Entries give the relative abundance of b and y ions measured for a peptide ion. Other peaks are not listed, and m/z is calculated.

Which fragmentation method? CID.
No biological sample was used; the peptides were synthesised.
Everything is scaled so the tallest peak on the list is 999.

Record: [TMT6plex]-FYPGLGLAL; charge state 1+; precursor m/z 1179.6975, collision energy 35
m/z:1048.603; y:999; label:b8
m/z:977.566; y:280; label:b7
m/z:864.482; y:210; label:b6
m/z:640.403; y:120; label:y7
m/z:540.302; y:110; label:b2
m/z:807.460; y:90; label:b5
m/z:803.466; y:70; label:y8
m/z:694.376; y:50; label:b4
m/z:377.239; y:20; label:b1
m/z:637.355; y:20; label:b3

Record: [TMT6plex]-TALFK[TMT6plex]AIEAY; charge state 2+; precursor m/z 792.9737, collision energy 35
m/z:666.918; y:999; label:b8²⁺
m/z:702.437; y:559; label:b9²⁺
m/z:602.397; y:290; label:b7²⁺
m/z:545.855; y:240; label:b6²⁺
m/z:510.336; y:160; label:b5²⁺
m/z:662.407; y:90; label:b4
m/z:1070.608; y:80; label:y7
m/z:515.339; y:70; label:b3
m/z:1254.729; y:60; label:y9
m/z:402.255; y:50; label:b2
m/z:923.540; y:50; label:y6
m/z:331.218; y:40; label:b1
m/z:1183.692; y:40; label:y8
m/z:627.868; y:20; label:y9²⁺
m/z:1090.703; y:20; label:b6
m/z:1203.786; y:20; label:b7
m/z:1019.665; y:10; label:b5

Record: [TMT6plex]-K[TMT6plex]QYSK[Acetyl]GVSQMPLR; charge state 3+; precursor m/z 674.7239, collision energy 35
m/z:887.477; y:999; label:y8
m/z:819.458; y:989; label:b10²⁺
m/z:596.858; y:959; label:b6²⁺
m/z:753.938; y:929; label:b9²⁺
m/z:731.387; y:869; label:y6
m/z:568.347; y:859; label:b5²⁺
m/z:924.526; y:669; label:b12²⁺
m/z:646.392; y:589; label:b7²⁺
m/z:689.908; y:500; label:b8²⁺
m/z:439.779; y:420; label:b3²⁺
m/z:587.428; y:410; label:b1
m/z:483.295; y:380; label:b4²⁺
m/z:358.247; y:350; label:b2²⁺
m/z:654.342; y:320; label:y11²⁺
m/z:1144.614; y:310; label:y10
m/z:385.256; y:250; label:y3
m/z:1057.582; y:230; label:y9
m/z:516.296; y:220; label:y4
m/z:644.355; y:220; label:y5
m/z:830.455; y:220; label:y7
m/z:294.218; y:160; label:b1²⁺
m/z:1307.678; y:130; label:y11
m/z:965.582; y:120; label:b4
m/z:878.550; y:110; label:b3
m/z:1435.736; y:110; label:y12
m/z:715.487; y:90; label:b2
m/z:867.984; y:90; label:b11²⁺
m/z:718.372; y:80; label:y12²⁺
m/z:1192.709; y:80; label:b6
m/z:529.295; y:50; label:y9²⁺
m/z:1135.688; y:50; label:b5
m/z:1291.777; y:40; label:b7
m/z:288.203; y:20; label:y2
m/z:415.731; y:20; label:y7²⁺
m/z:572.811; y:20; label:y10²⁺
m/z:1637.909; y:20; label:b10
m/z:258.652; y:10; label:y4²⁺
m/z:366.197; y:10; label:y6²⁺
m/z:1378.809; y:10; label:b8

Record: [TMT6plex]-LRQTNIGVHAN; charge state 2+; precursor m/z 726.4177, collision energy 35
m/z:624.872; y:999; label:b9²⁺
m/z:660.391; y:759; label:b10²⁺
m/z:1111.678; y:420; label:b8
m/z:610.331; y:190; label:y6
m/z:343.254; y:160; label:b1
m/z:556.343; y:130; label:b8²⁺
m/z:506.809; y:110; label:b7²⁺
m/z:1109.581; y:110; label:y10
m/z:627.414; y:100; label:b3
m/z:955.589; y:100; label:b6
m/z:341.157; y:70; label:y3
m/z:1012.610; y:70; label:b7
m/z:842.505; y:60; label:b5
m/z:497.247; y:40; label:y5
m/z:440.225; y:20; label:y4
m/z:478.298; y:20; label:b6²⁺
m/z:499.355; y:20; label:b2
m/z:825.421; y:20; label:y8
m/z:305.669; y:10; label:y6²⁺

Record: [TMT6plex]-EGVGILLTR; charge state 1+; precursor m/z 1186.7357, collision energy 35
m/z:828.530; y:999; label:y8
m/z:798.492; y:569; label:b6
m/z:911.576; y:460; label:b7
m/z:685.408; y:400; label:b5
m/z:1012.624; y:340; label:b8
m/z:572.324; y:270; label:b4
m/z:515.303; y:120; label:b3
m/z:416.234; y:50; label:b2
m/z:672.440; y:30; label:y6
m/z:359.213; y:20; label:b1
m/z:502.335; y:20; label:y4
m/z:615.419; y:20; label:y5
m/z:771.509; y:20; label:y7